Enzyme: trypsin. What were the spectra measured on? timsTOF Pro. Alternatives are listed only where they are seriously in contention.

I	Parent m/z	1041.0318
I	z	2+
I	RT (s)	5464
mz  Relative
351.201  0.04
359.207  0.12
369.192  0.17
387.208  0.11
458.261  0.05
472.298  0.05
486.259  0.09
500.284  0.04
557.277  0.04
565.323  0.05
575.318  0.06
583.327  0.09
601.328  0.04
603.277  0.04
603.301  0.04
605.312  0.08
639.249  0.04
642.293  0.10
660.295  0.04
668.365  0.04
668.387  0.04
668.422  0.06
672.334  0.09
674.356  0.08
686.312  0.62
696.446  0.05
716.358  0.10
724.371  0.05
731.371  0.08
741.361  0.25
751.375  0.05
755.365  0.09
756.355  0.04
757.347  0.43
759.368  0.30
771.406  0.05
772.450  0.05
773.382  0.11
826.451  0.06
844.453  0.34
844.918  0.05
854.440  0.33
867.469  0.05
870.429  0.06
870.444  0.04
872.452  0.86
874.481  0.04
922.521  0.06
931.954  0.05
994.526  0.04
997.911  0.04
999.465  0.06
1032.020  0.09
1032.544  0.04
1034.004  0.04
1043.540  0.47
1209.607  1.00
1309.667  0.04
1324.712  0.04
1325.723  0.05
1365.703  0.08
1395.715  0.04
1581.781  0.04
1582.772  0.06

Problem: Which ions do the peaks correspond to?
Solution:
| m/z | ion |
|---|---|
| 359.21 | y3+ |
| 686.31 | y6+ |
| 757.35 | y7+ |
| 870.43 | y8+ |
| 999.47 | y9+ |
| 1209.61 | y11+ |
| 605.31 | y11++ |
| 1365.70 | y13+ |
| 1581.78 | y15+ |
| 387.21 | b3+ |
| 500.28 | b4+ |
| 601.33 | b5+ |
| 716.36 | b6+ |
| 773.38 | b7+ |
| 872.45 | b8+ |
| 1324.71 | b12+ |
| 674.36 | y13-H2O++ |
| 931.95 | y17-H2O++ |
| 369.19 | b3-H2O+ |
| 583.33 | b5-H2O+ |
| 755.37 | b7-H2O+ |
| 756.36 | b7-NH3+ |
| 854.44 | b8-H2O+ |
| 844.45 | a8+ |
| 1032.02 | parent-H2O++ |
| 1325.72 | b12+ iso1 |
| 1582.77 | y15+ iso1 |

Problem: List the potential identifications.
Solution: {"ISWLTN[Deamidated]GVPIEIAPDDPSR": "99%"}

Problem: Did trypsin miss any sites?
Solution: No, none.

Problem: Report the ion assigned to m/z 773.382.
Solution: The m/z 773.382 peak is b7+, meaning the first 7 residues (ISWLTNG), charge 1+.

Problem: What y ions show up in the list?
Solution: y3, y6, y7, y8, y9, y11, y13 and y15.

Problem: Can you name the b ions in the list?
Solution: b3, b4, b5, b6, b7, b8 and b12.